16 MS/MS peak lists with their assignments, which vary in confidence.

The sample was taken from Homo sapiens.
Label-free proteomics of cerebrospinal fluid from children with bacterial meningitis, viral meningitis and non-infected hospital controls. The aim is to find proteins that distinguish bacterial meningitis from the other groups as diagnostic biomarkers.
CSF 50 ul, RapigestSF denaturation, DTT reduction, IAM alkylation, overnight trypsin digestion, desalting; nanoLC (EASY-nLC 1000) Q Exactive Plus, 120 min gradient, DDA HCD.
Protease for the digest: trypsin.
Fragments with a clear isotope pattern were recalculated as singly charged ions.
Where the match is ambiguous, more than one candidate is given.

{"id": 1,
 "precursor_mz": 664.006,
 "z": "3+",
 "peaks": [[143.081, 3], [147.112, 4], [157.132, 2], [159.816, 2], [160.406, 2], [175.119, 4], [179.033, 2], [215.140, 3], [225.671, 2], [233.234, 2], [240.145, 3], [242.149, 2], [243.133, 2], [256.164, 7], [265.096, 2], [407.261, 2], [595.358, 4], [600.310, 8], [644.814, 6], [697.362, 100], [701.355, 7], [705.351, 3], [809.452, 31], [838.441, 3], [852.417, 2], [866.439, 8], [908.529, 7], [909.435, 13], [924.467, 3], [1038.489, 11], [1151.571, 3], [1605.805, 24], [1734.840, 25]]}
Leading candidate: AALEGFLAALQADPPQAER + a sodium ion in place of a proton (+21.982 Da) (site open)
How sure: low
Measured neutral mass: 1988.996 Da
Annotation: 697.362 -> y6 | 1734.840 -> y16 | 1605.805 -> y15 | 600.310 -> y5 | 701.355 -> y13++ | 256.164 -> b3 | 644.814 -> y12++ | 175.119 -> y1 | 143.081 -> b2 | 215.140 -> internal-LE-CO | 924.467 -> y17++ | 243.133 -> internal-LE | 242.149 -> internal-LQ

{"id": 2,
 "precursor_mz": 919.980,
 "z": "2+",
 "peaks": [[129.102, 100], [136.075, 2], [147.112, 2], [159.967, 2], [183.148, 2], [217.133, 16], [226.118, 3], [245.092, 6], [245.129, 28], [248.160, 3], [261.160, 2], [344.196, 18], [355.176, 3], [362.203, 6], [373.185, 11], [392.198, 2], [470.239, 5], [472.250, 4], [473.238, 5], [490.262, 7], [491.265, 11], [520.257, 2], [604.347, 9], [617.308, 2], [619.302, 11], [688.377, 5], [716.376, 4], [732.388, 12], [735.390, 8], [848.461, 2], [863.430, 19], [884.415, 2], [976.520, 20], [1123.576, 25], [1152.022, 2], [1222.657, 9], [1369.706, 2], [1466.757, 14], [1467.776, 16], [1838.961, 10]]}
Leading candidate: FN[-17.0265]KPFVFLMIEQNTK
How sure: medium
Measured neutral mass: 1837.945 Da
Annotation: 129.102 -> y1-H2O | 245.129 -> internal-PF | 1123.576 -> y9 | 976.520 -> b8 | 863.430 -> b7 | 344.196 -> y3-H2O | 217.133 -> internal-PF-CO | 1466.757 -> y12 | 732.388 -> y6 | 373.185 -> b3 | 619.302 -> y5 | 491.265 -> internal-PFVF | 1222.657 -> y10 | 604.347 -> internal-PFVFL | 735.390 -> internal-PFVFLM | 490.262 -> y4 | 245.092 -> b2 | 362.203 -> y3 | 473.238 -> y4-NH3 | 470.239 -> b4 | 688.377 -> a6 | 716.376 -> b6 | 472.250 -> y4-H2O | 226.118 -> internal-N[-17.0265]K | 355.176 -> b3-H2O | 248.160 -> y2 | 1369.706 -> y11 | 617.308 -> b5 | 392.198 -> internal-FLM | 261.160 -> internal-FL | 147.112 -> y1

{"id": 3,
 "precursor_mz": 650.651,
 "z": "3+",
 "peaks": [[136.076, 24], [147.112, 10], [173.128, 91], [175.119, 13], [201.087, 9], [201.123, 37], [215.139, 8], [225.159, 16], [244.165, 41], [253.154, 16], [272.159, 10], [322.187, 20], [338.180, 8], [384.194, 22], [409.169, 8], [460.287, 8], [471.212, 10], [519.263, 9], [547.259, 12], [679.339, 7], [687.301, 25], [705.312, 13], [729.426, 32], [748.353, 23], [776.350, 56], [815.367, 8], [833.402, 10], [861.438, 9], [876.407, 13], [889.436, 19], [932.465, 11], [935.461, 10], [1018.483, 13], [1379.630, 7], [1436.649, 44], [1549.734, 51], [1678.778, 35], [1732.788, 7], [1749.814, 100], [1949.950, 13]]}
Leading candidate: SLAELGGHLDQQVEEFR with a sodium ion in place of a proton (+21.982 Da); the site is not settled
How sure: fairly high
Protein match: Apolipoprotein A-IV (APOA4, P06727)
Measured neutral mass: 1948.931 Da
Annotation: 1749.814 -> y15 | 173.128 -> a2 | 1549.734 -> y13 | 1436.649 -> y12 | 244.165 -> a3 | 201.123 -> b2 | 1678.778 -> y14 | 322.187 -> y2 | 175.119 -> y1 | 935.461 -> y7 | 272.159 -> b3 | 201.087 -> internal-AE | 1732.788 -> y15-NH3 | 1379.630 -> y11 | 679.339 -> y5

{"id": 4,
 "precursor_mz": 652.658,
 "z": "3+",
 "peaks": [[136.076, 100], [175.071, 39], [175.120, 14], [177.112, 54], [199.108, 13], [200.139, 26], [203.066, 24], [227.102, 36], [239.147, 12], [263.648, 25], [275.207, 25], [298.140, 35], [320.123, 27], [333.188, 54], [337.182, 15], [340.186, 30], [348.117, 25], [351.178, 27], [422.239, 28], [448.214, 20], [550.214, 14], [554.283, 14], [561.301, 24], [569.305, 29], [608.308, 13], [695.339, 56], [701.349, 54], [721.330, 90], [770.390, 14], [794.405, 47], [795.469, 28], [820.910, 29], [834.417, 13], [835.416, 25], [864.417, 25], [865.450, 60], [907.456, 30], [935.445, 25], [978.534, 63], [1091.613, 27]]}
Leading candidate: DSITTW[+31.9898]EILAVSMSDKK
How sure: fairly high
Protein match: Complement C3 (C3, P01024)
Measured neutral mass: 1954.952 Da
Residues the ladder does not order: D1-S2, T5-E7, M13-D15
Annotation: 978.534 -> y9 | 865.450 -> y8 | 695.339 -> y6 | 794.405 -> y7 | 175.071 -> a2 | 298.140 -> b3-H2O | 820.910 -> y14++ | 1091.613 -> y10 | 275.207 -> y2 | 203.066 -> b2 | 550.214 -> internal-TTW[+31.9898]E | 770.390 -> y13++ | 608.308 -> y5

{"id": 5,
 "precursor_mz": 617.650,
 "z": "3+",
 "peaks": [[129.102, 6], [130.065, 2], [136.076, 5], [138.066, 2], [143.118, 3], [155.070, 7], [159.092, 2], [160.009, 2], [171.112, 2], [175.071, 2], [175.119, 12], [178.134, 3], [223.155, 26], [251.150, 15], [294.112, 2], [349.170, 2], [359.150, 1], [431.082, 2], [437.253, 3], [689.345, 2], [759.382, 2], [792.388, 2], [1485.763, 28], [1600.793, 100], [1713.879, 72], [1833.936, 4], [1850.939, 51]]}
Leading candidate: no reliable match
Measured neutral mass: 1849.928 Da

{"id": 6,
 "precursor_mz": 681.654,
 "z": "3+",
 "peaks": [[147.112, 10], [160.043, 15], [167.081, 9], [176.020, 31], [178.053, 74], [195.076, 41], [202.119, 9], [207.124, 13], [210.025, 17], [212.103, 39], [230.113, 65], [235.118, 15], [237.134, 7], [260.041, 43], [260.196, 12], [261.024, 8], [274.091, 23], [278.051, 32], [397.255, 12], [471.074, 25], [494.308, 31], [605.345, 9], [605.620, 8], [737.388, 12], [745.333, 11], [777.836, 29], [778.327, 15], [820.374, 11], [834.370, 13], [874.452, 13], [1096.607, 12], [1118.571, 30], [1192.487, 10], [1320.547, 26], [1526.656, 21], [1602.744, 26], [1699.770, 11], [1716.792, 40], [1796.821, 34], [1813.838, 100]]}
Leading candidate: TQPNLD[-18.0106]NC[+57.0215]PFHDQPHLK
How sure: fairly high
Protein match: Cystatin-C (CST3, P01034)
Measured neutral mass: 2041.940 Da
Residues the ladder does not order: T1-Q2, D6-C8, P9-F10, D12-Q13
Annotation: 1813.838 -> y15 | 230.113 -> b2 | 1716.792 -> y14 | 212.103 -> b2-H2O | 1796.821 -> y15-NH3 | 494.308 -> y4 | 1118.571 -> y9 | 1602.744 -> y13 | 235.118 -> internal-PH | 874.452 -> y7 | 207.124 -> internal-PH-CO | 737.388 -> y6 | 260.196 -> y2 | 397.255 -> y3 | 1699.770 -> y14-NH3 | 745.333 -> y12++ | 147.112 -> y1 | 605.345 -> y5-NH3 | 202.119 -> a2

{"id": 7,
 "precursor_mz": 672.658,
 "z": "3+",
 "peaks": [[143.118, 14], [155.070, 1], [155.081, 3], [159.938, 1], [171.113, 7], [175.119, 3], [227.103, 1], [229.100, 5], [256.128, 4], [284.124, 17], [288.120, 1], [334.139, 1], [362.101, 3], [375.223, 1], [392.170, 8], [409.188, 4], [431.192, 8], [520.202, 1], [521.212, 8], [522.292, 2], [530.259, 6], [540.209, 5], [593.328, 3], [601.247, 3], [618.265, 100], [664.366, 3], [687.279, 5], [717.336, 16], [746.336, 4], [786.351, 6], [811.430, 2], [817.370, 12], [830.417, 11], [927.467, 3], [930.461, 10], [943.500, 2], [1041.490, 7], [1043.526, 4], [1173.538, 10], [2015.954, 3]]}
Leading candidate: C[+39.9949]LPGEFVSEALLVPEGC[+57.0215]R
How sure: medium
Measured neutral mass: 2014.952 Da
Annotation: 618.265 -> y5 | 284.124 -> internal-PGE | 717.336 -> y6 | 830.417 -> y7 | 431.192 -> internal-PGEF | 392.170 -> y3 | 521.212 -> y4 | 786.351 -> b7 | 530.259 -> internal-PGEFV | 229.100 -> a2 | 687.279 -> b6 | 540.209 -> b5 | 155.081 -> internal-PG | 2015.954 -> p | 175.119 -> y1 | 943.500 -> y8 | 334.139 -> internal-GEF | 288.120 -> internal-SEA | 227.103 -> internal-PE

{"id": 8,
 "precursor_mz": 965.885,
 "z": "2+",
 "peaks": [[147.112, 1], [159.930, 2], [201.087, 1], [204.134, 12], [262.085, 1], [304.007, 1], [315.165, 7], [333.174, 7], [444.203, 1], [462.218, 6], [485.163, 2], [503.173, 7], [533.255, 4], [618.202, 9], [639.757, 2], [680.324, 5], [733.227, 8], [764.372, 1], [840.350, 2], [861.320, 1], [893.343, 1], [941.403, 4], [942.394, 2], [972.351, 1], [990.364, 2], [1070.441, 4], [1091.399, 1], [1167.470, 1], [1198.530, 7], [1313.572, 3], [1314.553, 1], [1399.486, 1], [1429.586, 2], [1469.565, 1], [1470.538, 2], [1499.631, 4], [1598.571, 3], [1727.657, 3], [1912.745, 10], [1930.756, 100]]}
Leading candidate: C[+39.9949]C[+57.0215]KADDKETC[+57.0215]FAEEGK
How sure: medium
Measured neutral mass: 1929.755 Da
Annotation: 1930.756 -> p | 204.134 -> y2 | 618.202 -> b5 | 733.227 -> b6 | 333.174 -> y3 | 315.165 -> y3-H2O | 503.173 -> b4 | 1198.530 -> y10 | 462.218 -> y4 | 680.324 -> y6 | 941.403 -> y8 | 1070.441 -> y9 | 1499.631 -> y13 | 533.255 -> y5 | 1313.572 -> y11 | 1598.571 -> b13 | 485.163 -> b4-H2O | 840.350 -> y7 | 990.364 -> b8 | 972.351 -> b8-H2O | 1469.565 -> b12 | 201.087 -> internal-AE | 1091.399 -> b9 | 147.112 -> y1 | 444.203 -> y4-H2O | 262.085 -> internal-TC[+57.0215] | 861.320 -> b7

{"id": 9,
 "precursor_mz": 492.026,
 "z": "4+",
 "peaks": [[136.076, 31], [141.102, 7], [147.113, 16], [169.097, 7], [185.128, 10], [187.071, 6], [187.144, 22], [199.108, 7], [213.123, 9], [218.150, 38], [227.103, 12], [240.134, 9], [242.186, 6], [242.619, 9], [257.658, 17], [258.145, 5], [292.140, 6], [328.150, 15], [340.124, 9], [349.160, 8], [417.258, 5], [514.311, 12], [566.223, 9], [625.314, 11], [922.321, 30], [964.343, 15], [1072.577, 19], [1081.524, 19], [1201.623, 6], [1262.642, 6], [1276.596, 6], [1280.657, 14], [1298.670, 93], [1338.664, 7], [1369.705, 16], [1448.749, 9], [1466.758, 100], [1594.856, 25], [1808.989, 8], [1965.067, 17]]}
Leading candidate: [+57.0215]-VTIKPAPETEKRPQDAK
How sure: fairly high
Protein match: Complement C3 (C3, P01024)
Measured neutral mass: 1964.075 Da
Residues the ladder does not order: T9-D15
Annotation: 1466.758 -> y13 | 1298.670 -> y11 | 218.150 -> y2 | 1594.856 -> y14 | 1072.577 -> y9 | 1965.067 -> p | 147.113 -> y1 | 1369.705 -> y12 | 328.150 -> internal-PET | 1280.657 -> y11-H2O | 227.103 -> internal-PE | 240.134 -> b2-H2O | 1448.749 -> y13-H2O | 1808.989 -> y16 | 169.097 -> internal-PA | 141.102 -> internal-PA-CO | 199.108 -> internal-PE-CO | 1201.623 -> y10 | 242.186 -> internal-IK | 187.071 -> internal-DA | 258.145 -> b2

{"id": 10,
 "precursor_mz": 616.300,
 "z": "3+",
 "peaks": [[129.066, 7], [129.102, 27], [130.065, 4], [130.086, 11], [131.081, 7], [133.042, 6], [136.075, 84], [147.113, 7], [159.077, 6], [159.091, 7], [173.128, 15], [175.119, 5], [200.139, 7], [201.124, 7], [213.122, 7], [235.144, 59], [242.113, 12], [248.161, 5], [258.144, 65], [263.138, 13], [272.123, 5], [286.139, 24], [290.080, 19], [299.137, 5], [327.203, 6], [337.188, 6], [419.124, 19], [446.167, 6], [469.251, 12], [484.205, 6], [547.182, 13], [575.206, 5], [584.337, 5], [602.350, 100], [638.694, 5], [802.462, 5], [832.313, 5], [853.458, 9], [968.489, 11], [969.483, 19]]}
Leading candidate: [+57.0215]-DIC[+57.0215]EEQVNSLPGSITK
How sure: low
Alternative assignments: D[+57.0215]IC[+57.0215]EEQVNSLPGSITK - very low
Too few site-determining ions to place the modification firmly.
Measured neutral mass: 1845.878 Da
Annotation (best match): 602.350 -> y6 | 258.144 -> a2 | 129.102 -> y1-H2O | 286.139 -> b2 | 419.124 -> internal-C[+57.0215]EE | 547.182 -> internal-C[+57.0215]EEQ | 242.113 -> internal-PGS | 130.086 -> y1-NH3 | 147.113 -> y1 | 133.042 -> C(cam) immonium | 446.167 -> b3 | 248.161 -> y2 | 575.206 -> b4 | 802.462 -> y8 | 584.337 -> y6-H2O | 832.313 -> b6

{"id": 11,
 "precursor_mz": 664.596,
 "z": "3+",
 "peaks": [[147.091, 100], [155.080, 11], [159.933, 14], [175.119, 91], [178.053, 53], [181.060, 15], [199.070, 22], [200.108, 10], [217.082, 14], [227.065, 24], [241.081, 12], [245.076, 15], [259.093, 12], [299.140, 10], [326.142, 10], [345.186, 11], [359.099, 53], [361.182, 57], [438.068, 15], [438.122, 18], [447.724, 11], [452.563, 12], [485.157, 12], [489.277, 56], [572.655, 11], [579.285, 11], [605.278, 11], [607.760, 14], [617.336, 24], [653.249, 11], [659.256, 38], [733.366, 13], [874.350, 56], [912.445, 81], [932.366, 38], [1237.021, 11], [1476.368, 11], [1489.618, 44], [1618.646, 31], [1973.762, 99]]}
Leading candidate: EDEEEEEGENYQKGER, carrying a sodium ion in place of a proton (+21.982 Da) at an undetermined site
How sure: fairly high
Protein match: Secretogranin-1 (CHGB, P05060)
Measured neutral mass: 1990.766 Da
Annotation: 175.119 -> y1 | 361.182 -> y3 | 489.277 -> y4 | 874.350 -> y14++ | 1489.618 -> y12 | 1618.646 -> y13 | 227.065 -> b2-H2O | 617.336 -> y5 | 245.076 -> b2 | 217.082 -> a2 | 485.157 -> b4-H2O | 605.278 -> y10++ | 447.724 -> y7++

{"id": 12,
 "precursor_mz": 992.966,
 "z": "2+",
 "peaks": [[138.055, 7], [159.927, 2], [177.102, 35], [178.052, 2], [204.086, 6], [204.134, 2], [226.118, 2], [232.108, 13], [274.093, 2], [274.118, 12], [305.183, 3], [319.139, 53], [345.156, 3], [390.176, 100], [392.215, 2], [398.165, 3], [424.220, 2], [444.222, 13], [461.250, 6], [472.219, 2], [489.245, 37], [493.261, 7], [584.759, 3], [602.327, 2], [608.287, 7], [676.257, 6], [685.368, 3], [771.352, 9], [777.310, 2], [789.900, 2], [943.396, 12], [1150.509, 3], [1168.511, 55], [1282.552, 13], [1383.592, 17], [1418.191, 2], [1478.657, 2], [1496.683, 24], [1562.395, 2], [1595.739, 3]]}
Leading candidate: [+57.0215]-FNAVLTNPQGDYDTSTGK
How sure: medium
Measured neutral mass: 1983.917 Da
Annotation: 390.176 -> b3 | 1168.511 -> y11 | 319.139 -> b2 | 489.245 -> b4 | 177.102 -> a1 | 1496.683 -> y14 | 1383.592 -> y13 | 1282.552 -> y12 | 943.396 -> y9 | 771.352 -> y7 | 493.261 -> y5 | 608.287 -> y6 | 676.257 -> internal-PQGDYD | 461.250 -> a4 | 398.165 -> internal-PQGD | 305.183 -> y3 | 1150.509 -> y11-H2O | 1595.739 -> y15 | 584.759 -> y11++ | 685.368 -> b6-H2O | 602.327 -> b5 | 226.118 -> internal-PQ | 472.219 -> b4-NH3 | 392.215 -> y4 | 204.134 -> y2

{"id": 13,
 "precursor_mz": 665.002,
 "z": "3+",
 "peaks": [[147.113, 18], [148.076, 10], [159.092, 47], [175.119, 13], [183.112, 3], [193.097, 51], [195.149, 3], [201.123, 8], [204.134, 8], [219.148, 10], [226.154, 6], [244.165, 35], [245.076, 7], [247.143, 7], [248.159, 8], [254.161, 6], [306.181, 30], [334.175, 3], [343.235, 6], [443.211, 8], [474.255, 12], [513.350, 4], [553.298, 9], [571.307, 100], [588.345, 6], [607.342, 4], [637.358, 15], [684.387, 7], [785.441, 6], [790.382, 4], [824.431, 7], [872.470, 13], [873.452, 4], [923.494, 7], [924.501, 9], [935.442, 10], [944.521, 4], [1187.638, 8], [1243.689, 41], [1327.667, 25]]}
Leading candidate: [+57.0215]-YLDKTEQWSTLPPETK
How sure: medium
Measured neutral mass: 1991.984 Da
Annotation: 571.307 -> y5 | 193.097 -> a1 | 159.092 -> W immonium | 306.181 -> a2 | 147.113 -> y1 | 872.470 -> y8 | 474.255 -> y4 | 935.442 -> b7 | 553.298 -> y5-H2O | 248.159 -> y2 | 684.387 -> y6 | 785.441 -> y7 | 334.175 -> b2

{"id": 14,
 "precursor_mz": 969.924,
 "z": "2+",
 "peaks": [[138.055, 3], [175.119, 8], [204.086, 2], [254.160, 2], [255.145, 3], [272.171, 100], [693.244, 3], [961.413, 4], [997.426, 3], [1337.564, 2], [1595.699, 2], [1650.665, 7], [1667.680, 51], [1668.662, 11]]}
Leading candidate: NSEPQDEGELFQGVDPR with a sodium ion in place of a proton (+21.982 Da) (unlocalised)
How sure: low
Measured neutral mass: 1937.833 Da
Annotation: 272.171 -> y2 | 1667.680 -> b15 | 175.119 -> y1 | 1650.665 -> b15-NH3 | 961.413 -> p-NH3++ | 693.244 -> b6 | 255.145 -> y2-NH3 | 254.160 -> y2-H2O

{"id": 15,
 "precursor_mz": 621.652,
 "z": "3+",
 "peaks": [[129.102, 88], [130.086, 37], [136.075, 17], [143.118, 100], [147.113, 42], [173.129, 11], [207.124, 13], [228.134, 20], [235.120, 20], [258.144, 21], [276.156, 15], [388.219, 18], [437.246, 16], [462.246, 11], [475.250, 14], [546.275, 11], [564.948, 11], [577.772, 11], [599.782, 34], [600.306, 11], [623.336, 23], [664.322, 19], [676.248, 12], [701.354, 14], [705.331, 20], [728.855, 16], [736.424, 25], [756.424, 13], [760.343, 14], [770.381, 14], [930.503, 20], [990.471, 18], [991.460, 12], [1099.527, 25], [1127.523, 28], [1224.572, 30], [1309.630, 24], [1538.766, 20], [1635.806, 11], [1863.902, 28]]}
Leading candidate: [+57.0215]-LGPHAGDVEGHLSFLEK
How sure: medium
Measured neutral mass: 1861.934 Da
Annotation: 143.118 -> a1 | 129.102 -> y1-H2O | 147.113 -> y1 | 130.086 -> y1-NH3 | 1127.523 -> b11 | 1099.527 -> a11 | 736.424 -> y6 | 1309.630 -> b13-H2O | 623.336 -> y5 | 258.144 -> y2-H2O | 228.134 -> b2 | 705.331 -> b7 | 235.120 -> internal-PH | 1538.766 -> y14 | 930.503 -> y8 | 664.322 -> b13++ | 990.471 -> b10 | 437.246 -> y7++ | 728.855 -> b14-H2O++ | 276.156 -> y2 | 701.354 -> y13++ | 207.124 -> internal-PH-CO | 564.948 -> y16+++ | 462.246 -> b4 | 1635.806 -> y15

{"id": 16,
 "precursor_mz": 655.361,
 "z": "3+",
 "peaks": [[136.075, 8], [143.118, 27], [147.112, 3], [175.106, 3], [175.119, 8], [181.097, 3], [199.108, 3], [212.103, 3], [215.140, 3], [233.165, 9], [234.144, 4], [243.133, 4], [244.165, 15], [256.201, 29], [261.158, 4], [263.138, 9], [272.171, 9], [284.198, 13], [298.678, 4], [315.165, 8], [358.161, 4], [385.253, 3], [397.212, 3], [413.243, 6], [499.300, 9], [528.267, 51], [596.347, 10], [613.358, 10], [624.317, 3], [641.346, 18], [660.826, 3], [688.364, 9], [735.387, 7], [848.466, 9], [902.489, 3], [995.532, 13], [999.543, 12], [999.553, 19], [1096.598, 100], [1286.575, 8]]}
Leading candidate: [+57.0215]-LLEDLVQPPTITQQSPK
How sure: medium
Measured neutral mass: 1963.061 Da
Annotation: 1096.598 -> y10 | 528.267 -> b4 | 256.201 -> a2 | 143.118 -> a1 | 641.346 -> b5 | 244.165 -> y2 | 284.198 -> b2 | 999.543 -> y9 | 613.358 -> a5 | 688.364 -> y6 | 413.243 -> b3 | 243.133 -> internal-LE | 358.161 -> internal-LED | 181.097 -> internal-PT-H2O | 215.140 -> internal-TI | 902.489 -> y8 | 199.108 -> internal-PT | 147.112 -> y1